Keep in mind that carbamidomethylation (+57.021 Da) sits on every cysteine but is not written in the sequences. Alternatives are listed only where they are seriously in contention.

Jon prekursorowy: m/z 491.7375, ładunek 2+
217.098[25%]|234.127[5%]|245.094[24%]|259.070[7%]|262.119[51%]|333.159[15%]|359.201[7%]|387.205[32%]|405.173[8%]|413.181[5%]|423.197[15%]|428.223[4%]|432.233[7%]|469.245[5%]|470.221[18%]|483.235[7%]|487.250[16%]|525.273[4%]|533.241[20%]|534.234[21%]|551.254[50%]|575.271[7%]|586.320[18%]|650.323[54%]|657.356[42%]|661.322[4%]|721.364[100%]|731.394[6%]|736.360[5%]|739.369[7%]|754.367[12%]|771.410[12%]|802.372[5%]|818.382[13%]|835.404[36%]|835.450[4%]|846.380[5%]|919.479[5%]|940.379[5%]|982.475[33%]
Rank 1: FNAVQM(ox)EK (very strong, 99%)
Chemical formula: C42H67N11O14S
Calculated mass: 981.4590 Da
Precursor error: +1.5 ppm
Backbone bonds with an ion: 5 of 7
From protein: NADH dehydrogenase [ubiquinone] 1 alpha subcomplex subunit 5 (XELAEV_18021044mg, A0A974HRK7)
Taxon: Xenopus laevis
Observed mass: 981.460 Da
Peak assignments: {"721.364": "y(6)", "650.323": "y(5)", "262.119": "b(2)", "551.254": "y(4)", "835.404": "y(7)", "982.475": "prec", "245.094": "b(2)-NH3", "534.234": "y(4)-NH3", "533.241": "y(4)-H2O", "586.320": "y(5)-CH4SO", "423.197": "y(3)", "333.159": "b(3)", "818.382": "y(7)-NH3", "771.410": "y(7)-CH4SO", "432.233": "b(4)", "234.127": "a(2)"}

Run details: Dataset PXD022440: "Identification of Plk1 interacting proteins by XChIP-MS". The sample comes from Xenopus laevis. Conditions of this sample: material: chromatin immunoprecipitate from sperm nuclei replicated in egg extract; extract: formaldehyde cross-linked chromatin immunoprecipitation, in-gel tryptic digest. The protease used was trypsin. The mass spectrometer used for acquisition was TripleTOF 4600.